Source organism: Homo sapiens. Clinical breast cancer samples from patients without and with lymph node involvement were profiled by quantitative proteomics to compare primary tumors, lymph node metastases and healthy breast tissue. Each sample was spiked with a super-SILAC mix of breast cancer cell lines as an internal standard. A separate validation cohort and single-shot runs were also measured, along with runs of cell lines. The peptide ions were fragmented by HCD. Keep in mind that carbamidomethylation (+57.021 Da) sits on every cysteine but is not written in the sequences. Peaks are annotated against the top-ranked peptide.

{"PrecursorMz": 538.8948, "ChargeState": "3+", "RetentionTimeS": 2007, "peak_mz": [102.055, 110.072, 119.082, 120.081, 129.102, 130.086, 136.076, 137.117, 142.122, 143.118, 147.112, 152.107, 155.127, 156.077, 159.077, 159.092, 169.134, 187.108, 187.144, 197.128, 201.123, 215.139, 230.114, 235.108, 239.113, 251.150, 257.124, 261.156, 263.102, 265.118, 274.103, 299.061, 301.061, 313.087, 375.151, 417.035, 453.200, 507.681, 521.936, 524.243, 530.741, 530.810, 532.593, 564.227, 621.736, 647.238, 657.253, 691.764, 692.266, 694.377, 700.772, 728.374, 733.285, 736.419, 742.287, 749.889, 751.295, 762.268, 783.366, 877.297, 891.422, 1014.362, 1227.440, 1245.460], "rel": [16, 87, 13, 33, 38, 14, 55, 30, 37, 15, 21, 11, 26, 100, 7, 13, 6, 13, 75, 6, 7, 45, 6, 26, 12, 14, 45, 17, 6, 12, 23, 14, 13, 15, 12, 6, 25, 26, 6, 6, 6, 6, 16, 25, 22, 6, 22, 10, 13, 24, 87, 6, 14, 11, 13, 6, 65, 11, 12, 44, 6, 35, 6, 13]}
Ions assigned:
ion	m/z
y1 +H	156.077
y2 +T	257.124
y5 +CTE	647.238
y6 +D	762.268
y7 +N[Deamidated]	877.297
y8 +H	1014.362
y8 2+	507.681
y9 2+ +L	564.227
y10 2+ +D	621.736
y11 2+ +A	657.253
y12 2+ +S	700.772
y13 2+ +T	751.295
b2 +IT	215.139
y2-H2O	239.113
y4-H2O 2+	235.108
y12-H2O 2+	691.764
y12-NH3 2+	692.266
y13-H2O 2+	742.287
b2-H2O	197.128
a2	187.144
int SA	159.077
int LH	251.150
int SAD	274.103
int TSAD	375.151
E immonium	102.055
H immonium	110.072
Suggested sequence: ITSADLHN[Deamidated]DCTETH
ID confidence: 99%
Chemical formula: C64H99N19O28S
Monoisotopic mass: 1613.6628 Da
Error: -0.1 ppm
Bond coverage: 11 of 13
From protein: Neuroendocrine convertase 1 (PCSK1, P29120)
Location: 365-378
Protein's organism: Homo sapiens
Residues the ladder does not order: C10-E12